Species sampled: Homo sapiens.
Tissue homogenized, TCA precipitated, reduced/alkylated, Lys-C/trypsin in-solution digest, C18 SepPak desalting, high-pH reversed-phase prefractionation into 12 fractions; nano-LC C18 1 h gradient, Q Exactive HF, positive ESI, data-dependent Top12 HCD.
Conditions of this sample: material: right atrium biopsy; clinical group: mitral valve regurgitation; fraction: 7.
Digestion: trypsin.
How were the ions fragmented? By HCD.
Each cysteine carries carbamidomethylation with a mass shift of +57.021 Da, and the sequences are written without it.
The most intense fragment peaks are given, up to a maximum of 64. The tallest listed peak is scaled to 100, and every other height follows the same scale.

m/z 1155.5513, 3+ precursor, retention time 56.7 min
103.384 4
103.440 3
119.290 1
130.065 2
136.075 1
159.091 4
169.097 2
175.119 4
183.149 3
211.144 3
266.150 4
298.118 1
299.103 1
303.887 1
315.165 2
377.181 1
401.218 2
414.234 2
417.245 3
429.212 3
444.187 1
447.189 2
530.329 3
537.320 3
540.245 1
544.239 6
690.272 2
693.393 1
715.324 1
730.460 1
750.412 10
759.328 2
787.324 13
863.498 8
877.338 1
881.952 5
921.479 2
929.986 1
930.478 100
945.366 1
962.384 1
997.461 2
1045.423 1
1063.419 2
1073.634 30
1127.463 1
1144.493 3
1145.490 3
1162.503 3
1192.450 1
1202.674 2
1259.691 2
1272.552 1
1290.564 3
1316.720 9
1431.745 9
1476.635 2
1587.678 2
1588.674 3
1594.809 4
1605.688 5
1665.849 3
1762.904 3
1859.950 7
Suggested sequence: ISNVGEDSCTVQWEPPAYDGGQ[Deamidated]PILGYILER
Assignment confidence: 0.99
Chemical formula: C153H230N38O52S
Bonds covered: 22 of 30
From protein: Myosin-binding protein C, cardiac-type (MYBPC3, Q14896)
Residues: 780-810
Residues whose order the peaks leave open: I1-N3, G5-D7, S8-C9, T10-V11, P23-I24, L29-E30
Assignments: 136.075 = imm Y, 159.091 = imm W, 169.097 = int(PA), 175.119 = y1, 183.149 = int(PI-28), 211.144 = int(PI), 266.150 = int(PPA), 315.165 = b3, 414.234 = b4, 417.245 = y3, 429.212 = int(PPAY), 444.187 = int(QWE), 447.189 = int(PAYD), 530.329 = y4, 537.320 = y9^2, 544.239 = int(PPAYD), 693.393 = y5, 715.324 = b7, 750.412 = y6, 863.498 = y7, 881.952 = y16^2, 921.479 = y17-18^2, 930.478 = y17^2, 945.366 = b9-17, 962.384 = b9, 1045.423 = b10-18, 1073.634 = y9, 1144.493 = b11-18, 1145.490 = b11-18 M+1, 1162.503 = b11, 1202.674 = y10, 1259.691 = y11, 1272.552 = b12-18, 1290.564 = b12, 1316.720 = y12, 1431.745 = y13, 1476.635 = b13, 1587.678 = b14-18, 1588.674 = b14-18 M+1, 1594.809 = y14, 1605.688 = b14, 1665.849 = y15, 1762.904 = y16, 1859.950 = y17